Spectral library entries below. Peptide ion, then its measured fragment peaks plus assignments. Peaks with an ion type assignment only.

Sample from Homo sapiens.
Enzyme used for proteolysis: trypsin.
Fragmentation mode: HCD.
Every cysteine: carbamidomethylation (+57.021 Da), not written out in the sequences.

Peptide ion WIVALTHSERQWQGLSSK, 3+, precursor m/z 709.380
<peaks>
	110.0714  4% imm H
	129.1027  8% y1-18
	130.0865  4% y1-17
	147.1131  6% y1
	159.0921  19% imm W
	234.1452  4% y2
	272.1763  79% a2
	300.1713  29% b2
	321.1787  7% y3
	399.2390  6% b3
	491.2834  8% y5
	609.6578  8% y16^3
	653.3342  9% y11^2
	703.7026  26% precursor-17^3
	721.8563  8% y12^2
	772.3864  18% y13^2
	828.9254  17% y14^2
	855.4409  4% y15-18^2
	864.4467  49% y15^2
	904.9771  9% y16-18^2
	905.4719  12% y16-17^2
	913.9808  100% y16^2
	970.5255  15% y17^2
	1305.6442  5% y11
</peaks>
Match confidence: 99%